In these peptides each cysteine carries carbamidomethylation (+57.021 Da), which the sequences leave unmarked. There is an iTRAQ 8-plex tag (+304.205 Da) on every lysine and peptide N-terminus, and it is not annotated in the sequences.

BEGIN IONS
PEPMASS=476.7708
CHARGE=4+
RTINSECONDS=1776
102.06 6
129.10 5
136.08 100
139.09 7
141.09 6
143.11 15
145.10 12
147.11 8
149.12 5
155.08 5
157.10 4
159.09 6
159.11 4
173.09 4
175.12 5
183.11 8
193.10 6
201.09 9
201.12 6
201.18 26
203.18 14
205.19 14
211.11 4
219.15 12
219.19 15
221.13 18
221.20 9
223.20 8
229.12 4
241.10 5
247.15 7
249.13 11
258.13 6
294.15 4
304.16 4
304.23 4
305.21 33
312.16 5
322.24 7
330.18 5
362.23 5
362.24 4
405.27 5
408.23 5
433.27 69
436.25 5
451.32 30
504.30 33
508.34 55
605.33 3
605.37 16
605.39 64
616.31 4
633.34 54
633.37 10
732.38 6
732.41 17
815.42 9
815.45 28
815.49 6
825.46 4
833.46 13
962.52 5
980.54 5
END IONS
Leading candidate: QAEVTFVGYPGK - 99%
Modified residues: only the fixed ones
Monoisotopic mass: 1903.0665 Da
Precursor error: -6.5 ppm
Bond coverage: 10 of 11
Organism: Felis catus
Residues whose order the peaks leave open: G8-Y9
Fragment matches: 136.08 = imm Y, 433.27 = b1, 605.39 = y3, 508.34 = y2, 633.34 = b3, 305.21 = tag ion, 504.30 = b2, 451.32 = y1, 815.45 = b5-18, 732.41 = b4, 605.37 = a3, 833.46 = b5, 201.09 = int(AE), 183.11 = int(VT-18), 201.12 = int(VT), 405.27 = a1, 962.52 = b6-18, 980.54 = b6, 616.31 = b3-17, 304.16 = int(FVG), 825.46 = y5, 173.09 = int(AE-28), 157.10 = int(VG), 229.12 = int(EV)

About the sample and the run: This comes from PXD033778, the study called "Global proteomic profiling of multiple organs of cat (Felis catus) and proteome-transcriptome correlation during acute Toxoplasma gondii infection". Organism: Felis catus. Sample conditions: time: 7 days post-infection. Digestion of the proteins employed trypsin. What were the spectra measured on? TripleTOF 5600.